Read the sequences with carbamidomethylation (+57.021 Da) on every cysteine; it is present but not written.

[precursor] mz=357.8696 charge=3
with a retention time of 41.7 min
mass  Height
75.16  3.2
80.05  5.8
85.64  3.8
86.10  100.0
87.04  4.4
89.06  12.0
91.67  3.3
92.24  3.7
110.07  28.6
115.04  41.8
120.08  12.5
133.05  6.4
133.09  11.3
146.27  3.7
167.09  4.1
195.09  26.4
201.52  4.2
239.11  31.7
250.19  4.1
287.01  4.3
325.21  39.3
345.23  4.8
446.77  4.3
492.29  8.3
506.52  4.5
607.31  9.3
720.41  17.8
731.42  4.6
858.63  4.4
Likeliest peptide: LTHIDFVRA [firm]
Share of listed intensity explained: 52%
Bond coverage: 4 of 8
Precursor neutral mass: 1070.587 Da
Order not fixed by the main ion series: L1-H3, V7-A9
What each peak is: 86.10 -> immonium L/I | 110.07 -> immonium H | 120.08 -> immonium F | 239.11 -> TH internal | 345.23 -> y3 | 492.29 -> y4 | 607.31 -> y5 | 720.41 -> y6

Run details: Proteins were cut into peptides with trypsin.